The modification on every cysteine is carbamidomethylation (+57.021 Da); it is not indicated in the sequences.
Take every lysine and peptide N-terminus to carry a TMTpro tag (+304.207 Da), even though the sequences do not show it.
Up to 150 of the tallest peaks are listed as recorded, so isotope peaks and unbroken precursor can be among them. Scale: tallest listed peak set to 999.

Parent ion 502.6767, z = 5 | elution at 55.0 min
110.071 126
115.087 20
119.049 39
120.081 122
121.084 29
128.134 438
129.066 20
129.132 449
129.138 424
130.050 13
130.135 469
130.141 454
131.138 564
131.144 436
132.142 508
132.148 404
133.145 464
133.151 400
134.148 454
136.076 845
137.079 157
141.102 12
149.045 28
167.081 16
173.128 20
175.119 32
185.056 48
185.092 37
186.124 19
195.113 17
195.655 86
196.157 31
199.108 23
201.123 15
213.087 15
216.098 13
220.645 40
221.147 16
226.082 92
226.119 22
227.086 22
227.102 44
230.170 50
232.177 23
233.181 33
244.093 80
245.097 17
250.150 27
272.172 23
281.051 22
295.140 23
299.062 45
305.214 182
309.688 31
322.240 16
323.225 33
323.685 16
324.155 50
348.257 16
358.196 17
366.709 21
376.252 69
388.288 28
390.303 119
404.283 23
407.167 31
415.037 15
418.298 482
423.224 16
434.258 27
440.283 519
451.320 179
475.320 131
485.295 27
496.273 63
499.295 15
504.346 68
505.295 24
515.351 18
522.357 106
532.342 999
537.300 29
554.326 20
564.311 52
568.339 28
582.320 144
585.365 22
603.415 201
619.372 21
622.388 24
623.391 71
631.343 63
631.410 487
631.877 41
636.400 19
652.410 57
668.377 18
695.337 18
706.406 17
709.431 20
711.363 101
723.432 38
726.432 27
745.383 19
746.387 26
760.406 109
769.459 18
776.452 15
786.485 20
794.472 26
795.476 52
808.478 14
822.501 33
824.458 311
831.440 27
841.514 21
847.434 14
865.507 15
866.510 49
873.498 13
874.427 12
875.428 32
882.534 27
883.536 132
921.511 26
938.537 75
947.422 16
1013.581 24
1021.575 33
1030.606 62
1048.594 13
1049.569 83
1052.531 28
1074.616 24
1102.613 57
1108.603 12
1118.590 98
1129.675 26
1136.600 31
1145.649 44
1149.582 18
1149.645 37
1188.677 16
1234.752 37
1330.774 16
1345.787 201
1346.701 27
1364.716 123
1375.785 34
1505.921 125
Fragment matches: 131.14 [reporter] | 132.14 [reporter] | 418.30 [b1] | 130.14 [reporter] | 133.15 [reporter] | 130.14 [reporter] | 134.15 [reporter] | 129.13 [reporter] | 128.13 [reporter] | 131.14 [reporter] | 129.14 [reporter] | 132.15 [reporter] | 133.15 [reporter] | 824.46 [b5] | 305.21 [whole tag] | 451.32 [y1] | 110.07 [immonium H] | 1364.72 [b10] | 390.30 [a1] | 522.36 [y2] | 1118.59 [b8-H2O] | 1049.57 [b7] | 504.35 [y2-H2O] | 652.41 [b3] | 324.16 [internal PPE] | 1145.65 [y8] | 723.43 [y4] | 1021.58 [a7] | 822.50 [y5] | 1136.60 [b8] | 407.17 [internal PHGD] | 1346.70 [b10-H2O] | 921.51 [b6] | 619.37 [y3-NH3] | 709.43 [b4] | 636.40 [y3] | 515.35 [b2] | 706.41 [y4-NH3] | 423.22 [internal LDPP] | 1048.59 [y7] | 1108.60 [a8]
Peptide matches:
- IPHGDPQSLDPPEVSNAK | 99%
Modified residues: only the fixed ones; Molecular formula: C98[13C]14H179N25[15N]4O35; Explained intensity: 52%; Bond coverage: 15 of 17; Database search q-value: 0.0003; From protein: A-type potassium channel modulatory protein DPP6 (Dpp6, P46101); Protein positions: 218-235; Precursor neutral mass: 2508.347 Da

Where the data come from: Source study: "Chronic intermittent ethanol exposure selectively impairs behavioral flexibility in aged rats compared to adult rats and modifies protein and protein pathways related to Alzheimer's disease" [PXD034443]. Sample organism: Rattus norvegicus. Digestion of the proteins employed trypsin. The peptides were measured on Q Exactive HF.